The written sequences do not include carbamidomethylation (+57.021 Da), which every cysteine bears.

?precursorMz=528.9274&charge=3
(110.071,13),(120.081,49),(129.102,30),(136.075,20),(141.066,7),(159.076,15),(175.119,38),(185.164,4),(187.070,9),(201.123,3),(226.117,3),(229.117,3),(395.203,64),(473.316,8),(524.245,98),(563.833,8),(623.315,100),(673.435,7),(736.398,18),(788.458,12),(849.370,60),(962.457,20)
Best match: GEGGKDFSAIVEGYR
Conf.: probable, 90%
Calculated mass: 1583.7580 Da | Matched intensity: 84% | Backbone bonds with an ion: 6 of 14 | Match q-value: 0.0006 | Protein match: 3-hydroxyisobutyrate dehydrogenase (mmsB, Q88E02) | Organism: Pseudomonas putida | Measured neutral mass: 1583.760 Da
Annotation: 175.119 y(1)+, 395.203 y(3)+, 524.245 y(4)+, 623.315 y(5)+, 736.398 y(6)+, 187.070 b(2)+, 849.370 b(9)+, 962.457 b(10)+, 159.076 a(2)+, 201.123 VE-CO internal, 229.117 VE internal, 120.081 F immonium, 136.075 Y immonium

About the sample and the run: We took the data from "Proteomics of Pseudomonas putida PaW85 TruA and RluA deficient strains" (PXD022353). Taxonomy: Pseudomonas putida KT2440. Sample conditions: strain: PaW85 (KT2440 isogenic); material: whole cells; genotype: truA deletion; medium: M9 glucose + casamino acids; time: mid-log phase. Proteolysis: trypsin. The instrument was LTQ Orbitrap XL.